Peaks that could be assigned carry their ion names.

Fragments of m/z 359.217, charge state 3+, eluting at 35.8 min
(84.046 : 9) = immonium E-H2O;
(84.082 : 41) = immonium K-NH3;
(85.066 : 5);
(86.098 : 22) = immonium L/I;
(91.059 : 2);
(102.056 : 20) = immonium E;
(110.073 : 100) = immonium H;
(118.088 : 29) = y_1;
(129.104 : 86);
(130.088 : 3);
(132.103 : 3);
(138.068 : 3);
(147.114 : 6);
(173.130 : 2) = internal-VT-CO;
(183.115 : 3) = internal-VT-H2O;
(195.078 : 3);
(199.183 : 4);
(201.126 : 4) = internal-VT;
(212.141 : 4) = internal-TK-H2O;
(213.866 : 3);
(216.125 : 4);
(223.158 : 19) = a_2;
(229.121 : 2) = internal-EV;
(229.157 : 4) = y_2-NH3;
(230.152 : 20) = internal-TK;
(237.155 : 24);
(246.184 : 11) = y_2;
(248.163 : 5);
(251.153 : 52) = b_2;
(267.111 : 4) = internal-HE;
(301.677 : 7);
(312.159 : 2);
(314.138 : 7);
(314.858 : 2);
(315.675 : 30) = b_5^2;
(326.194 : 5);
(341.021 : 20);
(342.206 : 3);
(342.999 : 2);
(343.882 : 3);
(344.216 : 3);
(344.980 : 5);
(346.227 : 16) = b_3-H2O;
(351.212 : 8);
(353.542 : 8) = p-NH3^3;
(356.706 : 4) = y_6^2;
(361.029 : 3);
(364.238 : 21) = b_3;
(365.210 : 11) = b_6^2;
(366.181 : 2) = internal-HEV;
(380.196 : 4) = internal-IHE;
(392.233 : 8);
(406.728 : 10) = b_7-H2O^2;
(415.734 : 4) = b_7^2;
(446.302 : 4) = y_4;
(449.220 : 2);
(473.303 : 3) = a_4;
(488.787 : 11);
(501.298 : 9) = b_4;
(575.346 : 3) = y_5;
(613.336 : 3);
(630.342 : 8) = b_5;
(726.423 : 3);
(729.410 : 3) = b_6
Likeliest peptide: HLIHEVTKV (very strong)
Molecular formula: C49H82N14O13; Calculated monoisotopic mass: 1074.6186 Da; Share of listed intensity explained: 66%; Cleavages seen: 7 of 8; Protein match: Neutral alpha-glucosidase AB (GANAB, Q14697); Position in protein: 77-85; Organism: Homo sapiens; Order not shown by the fragments: H1-L2

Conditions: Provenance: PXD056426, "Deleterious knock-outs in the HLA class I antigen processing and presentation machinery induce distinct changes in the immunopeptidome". Sample species: Homo sapiens. The sample: strain: HAP1; material: cultured cells; extract: HLA class I immunopeptides (W6/32 immunoprecipitation). Enzyme field: none; sample not digested. Instrument: Q Exactive HF, HCD.